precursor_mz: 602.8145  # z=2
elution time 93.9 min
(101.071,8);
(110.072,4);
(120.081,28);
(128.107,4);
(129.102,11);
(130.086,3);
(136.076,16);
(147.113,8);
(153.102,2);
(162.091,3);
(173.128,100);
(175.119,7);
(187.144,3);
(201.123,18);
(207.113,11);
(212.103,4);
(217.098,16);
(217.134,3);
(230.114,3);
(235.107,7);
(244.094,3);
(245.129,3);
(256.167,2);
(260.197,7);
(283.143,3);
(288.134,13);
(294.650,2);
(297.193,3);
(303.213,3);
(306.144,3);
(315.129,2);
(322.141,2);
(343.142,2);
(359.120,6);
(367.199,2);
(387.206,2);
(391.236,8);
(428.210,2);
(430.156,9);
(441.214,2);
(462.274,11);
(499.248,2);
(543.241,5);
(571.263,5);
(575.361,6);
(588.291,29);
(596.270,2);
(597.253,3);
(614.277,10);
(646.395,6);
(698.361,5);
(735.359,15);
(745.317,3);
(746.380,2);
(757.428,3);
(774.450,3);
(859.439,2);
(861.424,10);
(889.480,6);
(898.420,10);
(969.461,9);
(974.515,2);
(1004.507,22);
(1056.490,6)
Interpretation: TVDDQALAMLK
Estimated confidence: 99%
Formula: C51H89N13O18S; Monoisotopic mass: 1203.6169 Da; Share of listed intensity explained: 48%; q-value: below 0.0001; Precursor neutral mass: 1203.614 Da; Residues the ladder does not order: T1-V2
Annotation: 101.071 = immonium Q; 129.102 = y1-H2O; 130.086 = y1-NH3; 147.113 = y1; 173.128 = a2; 201.123 = b2; 256.167 = ALA internal; 260.197 = y2; 315.129 = DQA internal; 359.120 = DDQ internal; 387.206 = ALAM internal; 391.236 = y3; 428.210 = DQAL internal; 430.156 = DDQA internal; 462.274 = y4; 575.361 = y5; 646.395 = y6; 757.428 = y7-NH3; 774.450 = y7; 889.480 = y8; 1004.507 = y9

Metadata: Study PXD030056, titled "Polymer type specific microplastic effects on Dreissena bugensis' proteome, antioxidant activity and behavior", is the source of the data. The sample was sourced from Dreissena rostriformis bugensis. Digest: trypsin. Instrument of acquisition: Q Exactive HF-X.